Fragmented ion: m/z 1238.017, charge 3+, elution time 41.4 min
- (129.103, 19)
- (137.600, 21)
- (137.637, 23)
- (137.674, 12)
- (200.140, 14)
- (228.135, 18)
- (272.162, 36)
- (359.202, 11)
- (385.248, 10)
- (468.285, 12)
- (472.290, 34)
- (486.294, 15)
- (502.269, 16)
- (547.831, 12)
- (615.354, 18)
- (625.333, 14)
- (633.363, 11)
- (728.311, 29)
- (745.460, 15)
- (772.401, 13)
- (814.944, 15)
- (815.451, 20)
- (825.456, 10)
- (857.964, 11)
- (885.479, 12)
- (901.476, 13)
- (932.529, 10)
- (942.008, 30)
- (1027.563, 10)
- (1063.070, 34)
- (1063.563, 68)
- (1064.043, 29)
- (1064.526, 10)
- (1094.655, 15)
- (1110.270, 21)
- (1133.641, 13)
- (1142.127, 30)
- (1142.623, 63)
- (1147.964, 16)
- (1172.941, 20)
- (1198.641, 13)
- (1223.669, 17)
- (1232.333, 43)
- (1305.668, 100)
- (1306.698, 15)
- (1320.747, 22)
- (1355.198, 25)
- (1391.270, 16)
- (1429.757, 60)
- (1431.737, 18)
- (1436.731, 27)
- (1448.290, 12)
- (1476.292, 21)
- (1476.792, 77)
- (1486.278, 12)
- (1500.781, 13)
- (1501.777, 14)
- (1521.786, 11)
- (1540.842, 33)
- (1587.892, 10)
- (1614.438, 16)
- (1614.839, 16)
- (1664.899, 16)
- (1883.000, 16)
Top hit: TGIITFKGNGLTLLGTPAGVGDKAPSFNVLANDLSPR, 90%
Modifications: none
Monoisotopic mass: 3710.9996 Da
Explained intensity: 44%
Protein: Thiol peroxidase (tpX, Q72CQ5)
Taxon: Nitratidesulfovibrio vulgaris
Measured neutral mass: 3711.029 Da
Order not fixed by the main ion series: T1-I3, G8-N9, G10-L13, L14-T16, P17-D22, P25-V29, A31-D33, S35-R37
Peak labels:
  359.202 y3
  472.290 y4
  772.401 y7
  885.479 y8
  1429.757 y13
  1500.781 y14
  814.944 y15++
  1063.070 y21++
  1198.641 y24++
  1476.292 y30++
  272.162 b3
  385.248 b4
  486.294 b5
  633.363 b6
  932.529 b9
  1587.892 b16
  1142.127 b24++
  228.135 y4-NH3++
  1883.000 y18-NH3
  468.285 b5-H2O
  615.354 b6-H2O
  1133.641 b24-NH3++
  1232.333 parent-NH3+++
  815.451 y15++ M+1
  1063.563 y21++ M+1
  1142.623 b24++ M+1
  1501.777 y14 M+1

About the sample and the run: The study's record names Nitratidesulfovibrio vulgaris str. Hildenborough and Methanococcus maripaludis S2. Peptides were generated by digestion with trypsin. Fragmentation by HCD; spectra measured on Orbitrap Exploris 480.